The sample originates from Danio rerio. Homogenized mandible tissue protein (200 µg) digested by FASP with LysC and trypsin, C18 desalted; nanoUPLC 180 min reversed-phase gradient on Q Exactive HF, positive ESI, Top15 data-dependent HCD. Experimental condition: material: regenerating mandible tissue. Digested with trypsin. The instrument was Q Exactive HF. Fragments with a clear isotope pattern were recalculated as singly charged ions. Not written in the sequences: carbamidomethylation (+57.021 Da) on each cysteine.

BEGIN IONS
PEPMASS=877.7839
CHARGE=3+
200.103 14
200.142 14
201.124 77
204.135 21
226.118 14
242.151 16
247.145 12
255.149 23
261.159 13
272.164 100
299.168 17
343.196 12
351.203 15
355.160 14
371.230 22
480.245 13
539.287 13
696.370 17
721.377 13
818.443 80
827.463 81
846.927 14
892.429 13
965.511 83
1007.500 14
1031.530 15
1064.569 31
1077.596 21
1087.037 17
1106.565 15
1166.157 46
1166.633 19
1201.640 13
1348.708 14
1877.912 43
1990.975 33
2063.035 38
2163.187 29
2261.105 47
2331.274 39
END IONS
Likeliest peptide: SLAVAQALADDLDFHVFPIQEFGK
Assignment confidence: 0.99
PTMs: none | Chemical formula: C122H183N29O36 | Share of listed intensity explained: 47% | From protein: Carnitine O-palmitoyltransferase 1, liver isoform (LOC100333227, A0AC58ISI1) | Residues: 533-556 | Protein's organism: Danio rerio
Peak annotations: 272.164: b3, 965.511: y8, 818.443: y7, 201.124: b2, 1877.912: y16, 371.230: b4, 204.135: y2, 1087.037: y19-NH3(2+), 242.151: int(IQ), 351.203: y3, 200.103: int(AQ), 1348.708: y11, 1201.640: y10, 480.245: y4, 247.145: int(VF)